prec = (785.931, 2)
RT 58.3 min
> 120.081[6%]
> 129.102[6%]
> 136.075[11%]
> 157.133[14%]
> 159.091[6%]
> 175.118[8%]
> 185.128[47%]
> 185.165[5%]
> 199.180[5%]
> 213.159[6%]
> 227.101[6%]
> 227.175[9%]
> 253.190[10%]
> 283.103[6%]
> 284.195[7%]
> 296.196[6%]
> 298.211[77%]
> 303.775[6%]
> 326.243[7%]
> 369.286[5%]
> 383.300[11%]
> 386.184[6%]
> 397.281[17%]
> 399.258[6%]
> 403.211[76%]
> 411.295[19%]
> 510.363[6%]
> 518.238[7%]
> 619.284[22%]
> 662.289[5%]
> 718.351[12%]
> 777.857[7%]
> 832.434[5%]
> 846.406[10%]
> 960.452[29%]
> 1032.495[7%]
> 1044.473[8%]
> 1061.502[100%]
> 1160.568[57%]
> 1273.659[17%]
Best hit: LALLVTNQVTDPMR [secure]
Modifications: none | Intensity explained: 85% | Backbone bonds with an ion: 11 of 13 | Order taken from the database: L1-A2, P12-M13
Ions assigned:
157.133: a2
175.118: y1
185.128: b2
185.165: int. LV-28
199.180: int. LL-28
213.159: int. LV
227.175: int. LL
298.211: b3
326.243: int. LLV
383.300: a4
386.184: y3-17
397.281: int. ALLV
403.211: y3
411.295: b4
510.363: b5
518.238: y4
619.284: y5
718.351: y6
846.406: y7
960.452: y8
1044.473: y9-17
1061.502: y9
1160.568: y10
1273.659: y11

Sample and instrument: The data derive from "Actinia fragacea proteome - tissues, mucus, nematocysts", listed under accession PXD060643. In terms of species, the sample is from Actinia fragacea. The sample: extract: SDT buffer protein extract, trypsin digest. The protease here was trypsin. Data were collected with HCD fragmentation on Q Exactive HF.